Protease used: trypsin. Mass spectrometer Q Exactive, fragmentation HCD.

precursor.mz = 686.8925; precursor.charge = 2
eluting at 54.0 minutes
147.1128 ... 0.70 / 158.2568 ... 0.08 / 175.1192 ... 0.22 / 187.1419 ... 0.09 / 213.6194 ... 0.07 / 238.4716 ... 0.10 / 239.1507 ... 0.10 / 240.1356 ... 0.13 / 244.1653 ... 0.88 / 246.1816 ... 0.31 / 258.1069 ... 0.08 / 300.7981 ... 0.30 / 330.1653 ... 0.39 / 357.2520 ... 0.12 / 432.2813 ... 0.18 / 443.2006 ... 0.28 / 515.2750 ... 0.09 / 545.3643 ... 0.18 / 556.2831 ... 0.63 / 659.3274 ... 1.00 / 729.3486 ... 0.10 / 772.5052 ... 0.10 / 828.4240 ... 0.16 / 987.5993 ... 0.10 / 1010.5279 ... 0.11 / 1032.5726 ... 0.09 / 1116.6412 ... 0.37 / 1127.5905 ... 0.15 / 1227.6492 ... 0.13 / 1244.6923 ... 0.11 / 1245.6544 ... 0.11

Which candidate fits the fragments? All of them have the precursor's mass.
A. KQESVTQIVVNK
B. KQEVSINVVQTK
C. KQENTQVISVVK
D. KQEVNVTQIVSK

Option C. The counts of b and y ions that match are 4 for A, 4 for B, 11 for C and 4 for D.

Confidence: 0.99
Peak assignments: 147.11 = y1, 1116.64 = y10, 246.18 = y2, 432.28 = y4, 545.36 = y5, 828.42 = b7, 1127.59 = b10, 1227.65 = y11-NH3, 240.14 = b2-NH3, 1010.53 = b9-H2O, 1244.69 = y11, 772.51 = y7, 729.35 = b6, 239.15 = b2-H2O, 987.60 = y9